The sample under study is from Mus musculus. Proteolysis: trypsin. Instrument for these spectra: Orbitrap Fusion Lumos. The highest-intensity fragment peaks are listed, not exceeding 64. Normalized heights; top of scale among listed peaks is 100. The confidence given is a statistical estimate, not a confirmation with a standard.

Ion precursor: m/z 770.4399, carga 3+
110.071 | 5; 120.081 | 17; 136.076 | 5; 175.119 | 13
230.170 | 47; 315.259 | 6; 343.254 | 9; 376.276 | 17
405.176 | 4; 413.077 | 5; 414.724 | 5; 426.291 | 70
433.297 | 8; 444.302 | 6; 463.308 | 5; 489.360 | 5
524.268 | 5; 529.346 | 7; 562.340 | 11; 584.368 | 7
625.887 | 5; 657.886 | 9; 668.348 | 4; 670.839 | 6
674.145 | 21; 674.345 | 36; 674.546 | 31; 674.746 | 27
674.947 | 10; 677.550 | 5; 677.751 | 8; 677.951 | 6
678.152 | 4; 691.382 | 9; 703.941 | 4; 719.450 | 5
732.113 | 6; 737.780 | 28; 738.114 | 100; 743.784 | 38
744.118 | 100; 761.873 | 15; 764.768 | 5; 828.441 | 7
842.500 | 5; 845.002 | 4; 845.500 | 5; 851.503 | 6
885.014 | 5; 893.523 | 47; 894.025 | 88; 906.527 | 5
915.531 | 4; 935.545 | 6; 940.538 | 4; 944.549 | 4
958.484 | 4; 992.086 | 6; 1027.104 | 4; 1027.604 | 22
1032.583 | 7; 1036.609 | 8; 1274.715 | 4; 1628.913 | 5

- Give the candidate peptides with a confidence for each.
  (tmt)-LT(ph)PGK(tmt)LEINFEQLLR
Chance of being right: 99%
Runners-up: none

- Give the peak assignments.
  immonium F 120.081, y1 175.119, tag ion 230.170, a1 315.259, b1 343.254, internal FEQ 405.176, b2-98 426.291, b2 524.268, y4 529.346, b9-98(2+) 703.941, precursor-98(3+) 737.780, precursor-17(3+) 764.768, y12(2+) 845.002, y12(2+) M+1 845.500, y13-17(2+) 885.014, y13(2+) 893.523, y13(2+) M+1 894.025, y8 1032.583, y10 1274.715

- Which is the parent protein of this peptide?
  Nexilin (Nexn, Q7TPW1), residues 300 to 314.

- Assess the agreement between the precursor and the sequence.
  From the calculated m/z, 770.4393, an error of +0.7 ppm follows.

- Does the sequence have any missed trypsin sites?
  Yes, 1: after K5.

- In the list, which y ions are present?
  y1, y4, y8, y10, y12 and y13.